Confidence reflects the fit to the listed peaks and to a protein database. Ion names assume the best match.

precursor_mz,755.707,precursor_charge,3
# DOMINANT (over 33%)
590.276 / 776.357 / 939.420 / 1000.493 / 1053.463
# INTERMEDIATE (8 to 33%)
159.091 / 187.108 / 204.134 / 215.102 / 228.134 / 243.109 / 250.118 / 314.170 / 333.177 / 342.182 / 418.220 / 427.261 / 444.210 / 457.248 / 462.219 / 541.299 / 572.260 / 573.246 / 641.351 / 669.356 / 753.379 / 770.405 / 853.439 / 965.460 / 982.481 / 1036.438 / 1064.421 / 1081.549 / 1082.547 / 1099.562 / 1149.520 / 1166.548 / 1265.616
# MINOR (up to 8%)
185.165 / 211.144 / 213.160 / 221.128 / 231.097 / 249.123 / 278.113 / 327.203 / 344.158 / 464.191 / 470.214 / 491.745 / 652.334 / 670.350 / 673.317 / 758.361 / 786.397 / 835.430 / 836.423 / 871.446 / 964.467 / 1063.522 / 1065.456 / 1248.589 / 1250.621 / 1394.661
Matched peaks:
204.134 → y2
333.177 → y3
462.219 → y4
590.276 → y5
776.357 → y6
939.420 → y7
470.214 → y7^2+
1053.463 → y8
1166.548 → y9
1265.616 → y10
1394.661 → y11
215.102 → b2
314.170 → b3
541.299 → b5
669.356 → b6
770.405 → b7
871.446 → b8
1000.493 → b9
1099.562 → b10
444.210 → y4-18
573.246 → y5-17
1036.438 → y8-17
1149.520 → y9-17
1248.589 → y10-17
652.334 → b6-17
753.379 → b7-17
853.439 → b8-18
982.481 → b9-18
1081.549 → b10-18
187.108 → a2
185.165 → VL-28 internal
213.160 → VL internal
228.134 → LN internal
231.097 → TE internal
243.109 → NQ internal
250.118 → NY-28 internal
278.113 → NY internal
327.203 → VLN internal
344.158 → NQT internal
464.191 → NYW internal
159.091 → imm W
1082.547 → b10-18 M+1
Match: VDVLNQTTEVINYWQEEGK
Estimated confidence: 99%
Alternatives: nothing close
Monoisotopic mass: 2264.0961 Da
Cleavages seen: 15 of 18
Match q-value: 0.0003
Neutral mass: 2264.099 Da

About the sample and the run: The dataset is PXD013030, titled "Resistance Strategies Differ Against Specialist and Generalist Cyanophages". Protease: trypsin. The instrument was Q Exactive, and the fragmentation method was HCD.